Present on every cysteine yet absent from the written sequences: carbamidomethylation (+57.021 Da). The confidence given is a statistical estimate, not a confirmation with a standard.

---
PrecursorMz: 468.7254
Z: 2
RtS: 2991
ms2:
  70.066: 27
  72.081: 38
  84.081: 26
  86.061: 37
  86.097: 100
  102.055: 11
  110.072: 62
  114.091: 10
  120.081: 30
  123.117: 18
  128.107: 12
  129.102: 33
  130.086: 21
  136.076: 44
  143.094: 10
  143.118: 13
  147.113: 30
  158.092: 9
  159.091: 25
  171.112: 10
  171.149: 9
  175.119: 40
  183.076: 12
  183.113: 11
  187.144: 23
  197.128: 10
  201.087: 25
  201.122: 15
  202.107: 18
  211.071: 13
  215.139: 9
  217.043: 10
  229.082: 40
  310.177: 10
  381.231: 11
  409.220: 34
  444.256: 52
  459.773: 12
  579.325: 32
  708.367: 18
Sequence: [+42.0106]-ADEGISFR, probability 0.80
Fragment annotation: a1 at 86.061, imm(L/I) at 86.097, imm(E) at 102.055, imm(F) at 120.081, y1-NH3 at 158.092, y1 at 175.119, a2 at 201.087, b2-H2O at 211.071, b2 at 229.082, y3 at 409.220, y5 at 579.325, y6 at 708.367

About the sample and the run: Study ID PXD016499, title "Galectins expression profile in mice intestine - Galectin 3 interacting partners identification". The material is from Mus musculus. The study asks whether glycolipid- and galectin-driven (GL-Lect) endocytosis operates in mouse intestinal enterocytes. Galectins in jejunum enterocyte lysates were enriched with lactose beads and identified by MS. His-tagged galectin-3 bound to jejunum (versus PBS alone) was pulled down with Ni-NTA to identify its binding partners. Recorded for this sample: strain: C57BL/6; material: jejunum enterocytes. Proteolytic enzyme: trypsin. Acquired with HCD fragmentation.